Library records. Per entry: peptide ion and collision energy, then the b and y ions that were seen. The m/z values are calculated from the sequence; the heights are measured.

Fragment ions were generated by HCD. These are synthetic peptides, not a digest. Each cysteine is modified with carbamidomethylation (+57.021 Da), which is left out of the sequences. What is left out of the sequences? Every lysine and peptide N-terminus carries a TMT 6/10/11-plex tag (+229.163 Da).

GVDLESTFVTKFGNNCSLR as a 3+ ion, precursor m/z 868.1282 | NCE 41
175.119   30.86 "y1"
287.192   22.22 "b1"
288.203   6.17 "y2"
375.235   3.70 "y3"
386.260   14.82 "b2"
501.287   100.00 "b3"
614.371   25.93 "b4"
649.309   4.94 "y5"
713.377   3.70 "y10²⁺"
743.414   28.39 "b5"
818.472   3.70 "b11²⁺"
820.373   17.29 "y7"
830.446   13.57 "b6"
931.493   13.57 "b7"
967.441   16.05 "y8"
1051.549   4.94 "y16²⁺"
1078.562   6.17 "b8"
1177.630   6.17 "b9"
1324.699   3.70 "y9"
1425.747   3.70 "y10"

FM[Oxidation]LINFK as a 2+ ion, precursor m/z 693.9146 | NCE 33
376.276   50.98 "y1"
377.239   68.99 "b1"
432.281   4.00 "y5²⁺"
523.344   33.01 "y2"
524.274   27.00 "b2"
637.387   100.00 "y3"
750.471   75.98 "y4"
863.555   31.01 "y5"
1010.591   18.99 "y6"
1011.553   17.00 "b6"

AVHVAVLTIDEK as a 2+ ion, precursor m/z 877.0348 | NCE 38
301.207   75.98 "b1"
376.276   37.99 "y1"
400.276   89.99 "b2"
505.318   70.02 "y2"
537.335   100.00 "b3"
620.345   22.00 "y3"
636.403   49.00 "b4"
677.401   3.00 "y10²⁺"
707.440   56.01 "b5"
733.429   14.00 "y4"
806.509   34.01 "b6"
834.477   33.01 "y5"
919.593   14.00 "b7"
947.561   31.01 "y6"
1020.640   4.00 "b8"
1046.630   18.01 "y7"
1117.667   43.99 "y8"
1216.735   18.01 "y9"
1248.751   10.00 "b10"
1353.794   11.00 "y10"
1377.794   3.00 "b11"
1452.862   3.00 "y11"

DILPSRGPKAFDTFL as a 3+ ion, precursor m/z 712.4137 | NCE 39
132.102   9.00 "y1"
279.170   14.00 "y2"
345.197   100.00 "b1"
456.279   8.00 "b6²⁺"
458.281   62.01 "b2"
484.790   1.00 "b7²⁺"
571.365   66.02 "b3"
668.418   2.00 "b4"
755.450   5.00 "b5"
782.938   3.00 "y12²⁺"
839.480   2.00 "y13²⁺"
878.512   6.00 "b12²⁺"
896.022   3.00 "y14²⁺"
1065.625   2.00 "b8"
1224.683   2.00 "y9"
1564.869   1.00 "y12"

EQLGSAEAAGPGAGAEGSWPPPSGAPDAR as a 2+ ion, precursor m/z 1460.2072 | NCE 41
175.119   18.01 "y1"
246.156   100.00 "y2"
359.213   52.98 "b1"
361.183   2.00 "y3"
458.236   9.00 "y4"
487.271   68.02 "b2"
529.273   5.00 "y5"
586.294   8.00 "y6"
600.355   23.00 "b3"
657.377   24.00 "b4"
673.326   8.00 "y7"
744.409   28.00 "b5"
770.379   13.00 "y8"
815.446   20.00 "b6"
867.432   22.00 "y9"
944.489   41.99 "b7"
964.485   54.00 "y10"
1015.526   25.00 "b8"
1086.563   14.00 "b9"
1143.584   10.00 "b10"
1150.564   3.00 "y11"
1237.596   2.00 "y12"
1294.617   7.00 "y13"
1297.659   3.00 "b12"
1368.696   2.00 "b13"